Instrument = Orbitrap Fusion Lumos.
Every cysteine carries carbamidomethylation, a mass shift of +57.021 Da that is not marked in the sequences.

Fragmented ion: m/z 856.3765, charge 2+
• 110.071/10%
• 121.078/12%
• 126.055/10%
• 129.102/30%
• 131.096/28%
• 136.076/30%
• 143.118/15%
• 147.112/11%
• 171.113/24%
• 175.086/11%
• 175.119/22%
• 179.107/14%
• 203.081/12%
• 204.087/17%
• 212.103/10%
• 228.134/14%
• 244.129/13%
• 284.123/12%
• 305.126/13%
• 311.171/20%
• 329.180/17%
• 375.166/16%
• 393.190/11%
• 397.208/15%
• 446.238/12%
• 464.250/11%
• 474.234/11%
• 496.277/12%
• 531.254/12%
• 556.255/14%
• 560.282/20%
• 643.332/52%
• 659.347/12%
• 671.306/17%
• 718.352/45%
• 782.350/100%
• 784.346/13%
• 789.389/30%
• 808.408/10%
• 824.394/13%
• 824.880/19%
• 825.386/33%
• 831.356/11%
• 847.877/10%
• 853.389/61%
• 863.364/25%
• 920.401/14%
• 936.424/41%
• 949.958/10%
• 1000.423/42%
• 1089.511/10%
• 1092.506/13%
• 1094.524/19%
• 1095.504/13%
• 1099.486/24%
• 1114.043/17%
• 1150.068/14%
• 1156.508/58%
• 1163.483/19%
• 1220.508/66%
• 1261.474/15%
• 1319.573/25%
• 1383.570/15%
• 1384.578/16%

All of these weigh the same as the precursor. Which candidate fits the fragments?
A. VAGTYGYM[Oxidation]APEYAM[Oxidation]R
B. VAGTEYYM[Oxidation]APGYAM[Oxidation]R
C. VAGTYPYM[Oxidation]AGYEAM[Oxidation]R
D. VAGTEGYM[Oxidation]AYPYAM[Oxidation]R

The peptide is VAGTYGYM[Oxidation]APEYAM[Oxidation]R (A).

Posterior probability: 0.99
What each peak is: 175.119 [y1]; 393.190 [y3]; 556.255 [y4]; 782.350 [y6]; 853.389 [y7]; 1000.423 [y8]; 1163.483 [y9]; 1220.508 [y10]; 1383.570 [y11]; 171.113 [b2]; 228.134 [b3]; 329.180 [b4]; 1156.508 [b11]; 1319.573 [b12]; 305.126 [y2-NH3]; 718.352 [y6-CH4SO]; 789.389 [y7-CH4SO]; 936.424 [y8-CH4SO]; 1099.486 [y9-CH4SO]; 311.171 [b4-H2O]; 474.234 [b5-H2O]; 531.254 [b6-H2O]; 1092.506 [b11-CH4SO]; 143.118 [a2]; 136.076 [Y immonium]; 1384.578 [y11+i]